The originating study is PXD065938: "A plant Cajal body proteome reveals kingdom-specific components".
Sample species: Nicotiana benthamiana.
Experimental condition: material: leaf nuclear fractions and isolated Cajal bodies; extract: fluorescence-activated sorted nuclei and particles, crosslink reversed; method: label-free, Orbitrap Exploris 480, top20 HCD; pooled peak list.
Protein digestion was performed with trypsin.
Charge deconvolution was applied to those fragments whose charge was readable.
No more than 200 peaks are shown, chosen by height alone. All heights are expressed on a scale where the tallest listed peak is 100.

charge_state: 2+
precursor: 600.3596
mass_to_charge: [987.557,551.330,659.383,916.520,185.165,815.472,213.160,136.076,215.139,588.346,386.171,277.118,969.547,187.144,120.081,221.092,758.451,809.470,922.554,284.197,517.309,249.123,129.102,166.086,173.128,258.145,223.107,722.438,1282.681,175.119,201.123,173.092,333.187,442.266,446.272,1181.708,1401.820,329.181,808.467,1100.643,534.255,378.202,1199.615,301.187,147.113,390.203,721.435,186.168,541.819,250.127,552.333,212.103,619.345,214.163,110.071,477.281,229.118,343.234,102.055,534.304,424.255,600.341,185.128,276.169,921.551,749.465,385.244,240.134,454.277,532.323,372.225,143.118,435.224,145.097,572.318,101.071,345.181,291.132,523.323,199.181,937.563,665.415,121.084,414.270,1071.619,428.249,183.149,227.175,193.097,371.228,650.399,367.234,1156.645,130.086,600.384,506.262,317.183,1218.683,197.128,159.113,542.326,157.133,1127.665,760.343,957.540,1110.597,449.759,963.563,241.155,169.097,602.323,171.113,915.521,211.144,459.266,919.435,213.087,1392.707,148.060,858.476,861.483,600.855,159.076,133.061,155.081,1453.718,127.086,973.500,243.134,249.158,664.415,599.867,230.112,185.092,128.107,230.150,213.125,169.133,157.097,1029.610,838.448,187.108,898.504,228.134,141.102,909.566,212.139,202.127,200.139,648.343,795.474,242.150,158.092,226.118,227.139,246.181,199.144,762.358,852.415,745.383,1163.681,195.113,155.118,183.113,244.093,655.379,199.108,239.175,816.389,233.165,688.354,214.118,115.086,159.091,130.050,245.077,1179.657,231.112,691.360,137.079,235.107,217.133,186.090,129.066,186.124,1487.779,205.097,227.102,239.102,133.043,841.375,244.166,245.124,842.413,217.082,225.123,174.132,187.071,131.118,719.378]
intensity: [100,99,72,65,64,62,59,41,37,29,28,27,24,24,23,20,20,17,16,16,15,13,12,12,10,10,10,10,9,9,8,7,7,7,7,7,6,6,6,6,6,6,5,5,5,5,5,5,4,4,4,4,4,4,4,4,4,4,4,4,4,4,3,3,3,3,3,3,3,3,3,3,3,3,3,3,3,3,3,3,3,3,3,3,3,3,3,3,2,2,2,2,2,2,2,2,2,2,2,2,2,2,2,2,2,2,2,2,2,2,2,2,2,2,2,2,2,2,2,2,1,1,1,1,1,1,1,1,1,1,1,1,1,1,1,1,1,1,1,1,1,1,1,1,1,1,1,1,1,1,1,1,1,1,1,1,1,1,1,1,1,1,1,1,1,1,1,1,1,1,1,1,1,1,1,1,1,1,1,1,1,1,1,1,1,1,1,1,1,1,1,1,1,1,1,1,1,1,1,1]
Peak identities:
175.119,y1 +R
333.187,y3 +AS
446.272,y4 +L
517.309,y5 +A
588.346,y6 +A
659.383,y7 +A
758.451,y8 +V
815.472,y9 +G
916.520,y10 +T
987.557,y11 +A
1100.643,y12 +L
213.160,b2 +VL
284.197,b3 +A
385.244,b4 +T
442.266,b5 +G
158.092,y1-NH3
245.124,y2-NH3
898.504,y10-H2O
449.759,y10-H2O 2+
969.547,y11-H2O
541.819,y12-H2O 2+
367.234,b4-H2O
424.255,b5-H2O
523.323,b6-H2O
185.165,a2
414.270,a5
129.102,internal GV-CO
143.118,internal VA-CO
145.097,internal AT-CO
155.081,internal AT-H2O
157.097,internal GV
157.133,internal LA-CO
159.076,internal TG
171.113,internal VA
173.092,internal AT
185.128,internal LA
212.103,internal ATG-H2O
214.118,internal AAA
228.134,internal GVA
230.112,internal ATG
240.134,internal TGV-H2O
242.150,internal VAA
258.145,internal TGV
329.181,internal ATGV
186.168,a2 13C
214.163,b2 13C
Likeliest peptide: VLATGVAAALASR
P(correct): 99%
Formula: C52H94N16O16 | Calculated mass: 1198.7034 Da | Cleavages seen: 11 of 12 | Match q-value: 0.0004 | Measured neutral mass: 1198.705 Da | Order not fixed by the main ion series: A11-S12